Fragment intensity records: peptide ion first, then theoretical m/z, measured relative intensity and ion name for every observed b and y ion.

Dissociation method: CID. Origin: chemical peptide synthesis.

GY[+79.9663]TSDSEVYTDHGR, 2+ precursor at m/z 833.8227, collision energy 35
301.058|8 (b2);
369.199|28 (y3);
402.106|13 (b3);
484.226|10 (y4);
489.138|5 (b4);
532.244|7 (y9++);
585.274|29 (y5);
589.757|5 (y10++);
604.165|20 (b5);
633.273|7 (y11++);
683.797|27 (y12++);
691.197|8 (b6);
718.256|7 (b12++);
746.767|15 (b13++);
748.337|100 (y6);
805.312|7 (y13++);
820.240|8 (b7);
847.406|33 (y7);
919.308|17 (b8);
976.448|14 (y8);
1063.480|56 (y9);
1082.371|9 (b9);
1178.507|12 (y10);
1183.419|2 (b10);
1265.539|8 (y11);
1298.446|3 (b11);
1366.587|2 (y12);
1435.505|5 (b12);
1492.526|4 (b13)

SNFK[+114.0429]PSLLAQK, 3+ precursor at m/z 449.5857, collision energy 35
147.113|1 (y1);
202.082|20 (b2);
230.150|5 (y4++);
275.171|3 (y2);
286.692|5 (y5++);
296.148|39 (b4++);
330.208|1 (y6++);
344.674|4 (b5++);
346.208|28 (y3);
349.151|12 (b3);
378.734|72 (y7++);
388.190|6 (b6++);
459.293|31 (y4);
499.803|17 (y8++);
501.274|14 (b8++);
536.793|3 (b9++);
572.377|24 (y5);
573.338|100 (y9++);
591.289|33 (b4);
600.822|2 (b10++);
630.359|2 (y10++);
659.409|8 (y6);
688.341|2 (b5);
756.461|27 (y7);
775.373|1 (b6);
888.457|3 (b7)

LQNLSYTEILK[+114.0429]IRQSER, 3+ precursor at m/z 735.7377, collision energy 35
242.150|9 (b2);
338.180|1 (y5++);
356.193|7 (b3);
469.277|4 (b4);
515.791|4 (y7++);
556.309|2 (b5);
572.333|2 (y8++);
628.875|3 (y9++);
693.397|4 (y10++);
709.388|1 (b11++);
719.372|2 (b6);
743.920|11 (y11++);
820.420|1 (b7);
825.452|23 (y12++);
843.981|1 (b13++);
868.968|96 (y13++);
925.510|18 (y14++);
982.532|100 (y15++);
1046.561|3 (y16++)

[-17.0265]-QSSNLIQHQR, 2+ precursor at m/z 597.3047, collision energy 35
175.119|2 (y1);
286.103|3 (b3);
303.178|17 (y2);
341.193|1 (y5++);
397.735|4 (y6++);
400.146|30 (b4);
440.236|46 (y3);
446.220|2 (b8++);
454.757|3 (y7++);
498.273|5 (y8++);
513.230|100 (b5);
568.295|91 (y4);
626.314|12 (b6);
681.379|54 (y5);
794.463|8 (y6);
891.432|9 (b8);
908.506|1 (y7);
1019.490|7 (b9)

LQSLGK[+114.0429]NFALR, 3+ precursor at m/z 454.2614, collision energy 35
175.119|2 (y1);
242.150|14 (b2);
288.203|6 (y2);
329.182|3 (b3);
359.240|24 (y3);
371.216|2 (b6++);
428.238|3 (b7++);
431.748|4 (y6++);
460.259|14 (y7++);
499.287|1 (b5);
501.772|5 (b8++);
506.309|14 (y4);
516.801|10 (y8++);
560.317|100 (y9++);
620.352|11 (y5);
624.346|8 (y10++);
741.425|2 (b6);
919.511|1 (y7)

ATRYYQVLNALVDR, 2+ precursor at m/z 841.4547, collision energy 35
290.146|1 (y2);
329.193|8 (b3);
389.214|4 (y3);
441.727|2 (b7++);
492.257|2 (b4);
502.298|7 (y4);
555.291|4 (b9++);
573.336|12 (y5);
590.809|15 (b10++);
655.320|6 (b5);
687.378|19 (y6);
754.399|2 (b13++);
755.412|14 (y12++);
783.378|27 (b6);
800.462|34 (y7);
805.936|7 (y13++);
882.447|17 (b7);
899.531|24 (y8);
995.531|11 (b8);
1027.589|28 (y9);
1109.574|14 (b9);
1180.611|16 (b10);
1190.653|25 (y10);
1293.695|16 (b11);
1353.716|33 (y11);
1392.763|9 (b12);
1507.790|100 (b13);
1509.817|3 (y12)

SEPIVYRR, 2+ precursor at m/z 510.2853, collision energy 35
175.119|6 (y1);
217.082|2 (b2);
297.180|1 (y4++);
353.722|1 (y5++);
402.248|100 (y6++);
466.769|2 (y7++);
494.283|4 (y3);
593.352|4 (y4);
689.350|2 (b6);
706.436|1 (y5);
803.489|3 (y6);
845.452|5 (b7)

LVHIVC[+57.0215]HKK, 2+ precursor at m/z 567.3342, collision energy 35
213.160|1 (b2);
275.208|2 (y2);
350.219|19 (b3);
412.267|2 (y3);
461.258|100 (y7++);
463.303|8 (b4);
494.281|27 (b8++);
510.792|3 (y8++);
562.371|3 (b5);
572.297|3 (y4);
671.366|22 (y5);
722.402|3 (b6);
784.450|20 (y6);
859.461|4 (b7);
921.509|7 (y7);
987.556|7 (b8)